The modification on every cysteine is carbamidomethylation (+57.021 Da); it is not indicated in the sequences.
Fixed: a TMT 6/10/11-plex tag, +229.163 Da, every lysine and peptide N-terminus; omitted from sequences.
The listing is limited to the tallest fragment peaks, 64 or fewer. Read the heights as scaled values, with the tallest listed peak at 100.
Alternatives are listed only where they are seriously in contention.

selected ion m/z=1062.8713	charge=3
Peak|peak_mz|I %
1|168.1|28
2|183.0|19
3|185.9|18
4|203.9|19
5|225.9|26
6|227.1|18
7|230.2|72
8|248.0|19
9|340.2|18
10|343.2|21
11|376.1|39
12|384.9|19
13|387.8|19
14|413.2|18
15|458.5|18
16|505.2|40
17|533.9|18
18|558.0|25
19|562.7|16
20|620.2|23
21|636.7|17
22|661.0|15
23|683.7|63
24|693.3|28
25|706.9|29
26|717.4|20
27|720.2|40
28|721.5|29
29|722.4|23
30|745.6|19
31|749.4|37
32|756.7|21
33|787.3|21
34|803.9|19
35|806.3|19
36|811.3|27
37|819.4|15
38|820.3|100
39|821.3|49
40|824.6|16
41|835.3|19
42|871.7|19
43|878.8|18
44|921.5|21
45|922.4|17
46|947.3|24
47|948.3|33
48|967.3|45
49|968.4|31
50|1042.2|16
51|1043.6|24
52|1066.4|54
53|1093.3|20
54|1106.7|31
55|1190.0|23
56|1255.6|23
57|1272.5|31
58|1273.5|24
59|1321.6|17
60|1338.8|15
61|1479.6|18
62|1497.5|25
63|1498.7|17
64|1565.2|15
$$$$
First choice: INTYVFVGNQLIPQPLDS[Phospho]EEDEK
Certainty: near certain
Chemical formula: C134[13C]8H223N30[15N]2O48P; Calculated monoisotopic mass: 3185.5939 Da; Precursor mass error: -0.6 ppm; Matched intensity: 35%; Bond coverage: 9 of 22; Taxon: Homo sapiens
Fragment matches:
820.3,b5
1066.4,b7
821.3,b5 iso1
967.3,b6
505.2,y2
376.1,y1
749.4,y4
968.4,b6 iso1
1272.5,y9-H3PO4
721.5,b4
693.3,a4
947.3,y6-H3PO4
620.2,y3
787.3,b12-H2O++
343.2,b1
533.9,b7++

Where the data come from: Origin (species): Homo sapiens. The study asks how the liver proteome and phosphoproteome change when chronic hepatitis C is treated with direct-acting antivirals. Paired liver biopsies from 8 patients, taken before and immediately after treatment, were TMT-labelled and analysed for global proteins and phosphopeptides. Experimental condition: material: liver biopsy; clinical group: chronic hepatitis C virus infection; treatment: before and after direct-acting antiviral therapy mixed in TMT plex. Tandem mass spectra were obtained on Orbitrap Fusion. MS2 resolution: low (0.5 m/z tolerance).